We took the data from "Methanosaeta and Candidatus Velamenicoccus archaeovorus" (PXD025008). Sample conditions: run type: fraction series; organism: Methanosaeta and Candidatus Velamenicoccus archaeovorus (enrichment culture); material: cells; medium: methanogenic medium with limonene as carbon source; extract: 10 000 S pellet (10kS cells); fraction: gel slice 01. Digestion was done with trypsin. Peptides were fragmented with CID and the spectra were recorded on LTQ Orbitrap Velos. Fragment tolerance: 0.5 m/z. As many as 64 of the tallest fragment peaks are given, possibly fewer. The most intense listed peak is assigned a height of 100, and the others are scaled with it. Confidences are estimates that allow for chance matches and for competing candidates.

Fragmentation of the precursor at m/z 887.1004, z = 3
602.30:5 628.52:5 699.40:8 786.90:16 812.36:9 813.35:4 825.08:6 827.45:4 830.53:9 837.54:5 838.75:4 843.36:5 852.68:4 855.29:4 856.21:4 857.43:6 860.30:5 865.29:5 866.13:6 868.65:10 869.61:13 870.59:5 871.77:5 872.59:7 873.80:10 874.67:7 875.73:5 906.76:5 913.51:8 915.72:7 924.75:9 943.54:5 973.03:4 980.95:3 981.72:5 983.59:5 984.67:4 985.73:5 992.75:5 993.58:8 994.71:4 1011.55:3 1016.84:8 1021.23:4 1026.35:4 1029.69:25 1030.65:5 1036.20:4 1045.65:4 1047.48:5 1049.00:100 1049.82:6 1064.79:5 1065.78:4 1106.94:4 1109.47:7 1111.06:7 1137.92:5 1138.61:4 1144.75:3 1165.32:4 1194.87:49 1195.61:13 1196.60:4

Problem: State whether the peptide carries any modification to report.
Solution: Modifications to report: none.

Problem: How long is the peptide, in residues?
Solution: Residues: 23.

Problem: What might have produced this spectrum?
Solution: FYAGYPITPQNELTAYMADQLPR - 0.99

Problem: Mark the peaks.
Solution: 1194.87 [b21++] | 1029.69 [y18++] | 873.80 [y15++] | 812.36 [b7+ or y7-H2O+] | 830.53 [y7+] | 924.75 [y16++] | 913.51 [b8+] | 993.58 [y8+] | 602.30 [b5+] | 1138.61 [b10+] | 994.71 [y8+ 13C]

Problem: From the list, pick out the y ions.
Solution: y7, y8, y15, y16 and y18.

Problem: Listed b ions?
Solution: b5, b8, b10 and b21.

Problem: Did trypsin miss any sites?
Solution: No missed sites.